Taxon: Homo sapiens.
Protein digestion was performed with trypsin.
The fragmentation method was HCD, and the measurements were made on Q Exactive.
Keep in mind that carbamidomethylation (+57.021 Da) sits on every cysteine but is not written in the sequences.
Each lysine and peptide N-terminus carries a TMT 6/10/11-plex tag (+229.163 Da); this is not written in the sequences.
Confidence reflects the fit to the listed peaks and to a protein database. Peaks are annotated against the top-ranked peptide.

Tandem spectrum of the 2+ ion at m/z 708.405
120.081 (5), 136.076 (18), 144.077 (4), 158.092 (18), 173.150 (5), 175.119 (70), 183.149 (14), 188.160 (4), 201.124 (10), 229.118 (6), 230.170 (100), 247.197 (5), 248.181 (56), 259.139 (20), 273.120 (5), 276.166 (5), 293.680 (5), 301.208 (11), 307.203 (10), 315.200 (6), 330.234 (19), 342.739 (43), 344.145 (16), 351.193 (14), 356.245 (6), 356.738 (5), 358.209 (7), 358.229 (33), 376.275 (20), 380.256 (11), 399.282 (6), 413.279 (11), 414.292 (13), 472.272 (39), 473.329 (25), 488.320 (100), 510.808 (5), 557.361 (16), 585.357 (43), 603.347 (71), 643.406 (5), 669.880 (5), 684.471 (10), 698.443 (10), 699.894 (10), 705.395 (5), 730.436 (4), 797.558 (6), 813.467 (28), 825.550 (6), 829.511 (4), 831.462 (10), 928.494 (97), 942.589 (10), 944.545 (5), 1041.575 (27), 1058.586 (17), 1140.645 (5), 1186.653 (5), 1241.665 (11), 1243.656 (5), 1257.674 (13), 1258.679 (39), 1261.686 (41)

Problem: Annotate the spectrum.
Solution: [(175.119, "y1 +R"), (276.166, "y2 +T"), (488.320, "y4 +LV"), (603.347, "y5 +D"), (831.462, "y7 +LD"), (944.545, "y8 +L"), (1058.586, "y9 +N"), (358.229, "b1 +Q"), (472.272, "b2 +N"), (585.357, "b3 +L"), (698.443, "b4 +L"), (813.467, "b5 +D"), (928.494, "b6 +D"), (1041.575, "b7 +L"), (1140.645, "b8 +V"), (158.092, "y1-NH3"), (259.139, "y2-NH3"), (358.209, "y3-NH3"), (330.234, "a1"), (557.361, "a3"), (699.894, "precursor-NH3(2+)"), (201.124, "int(VT)"), (229.118, "int(LD)"), (344.145, "int(LDD)"), (230.170, "intact tag")]

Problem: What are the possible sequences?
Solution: QNLLDDLVTR
Posterior probability: 99%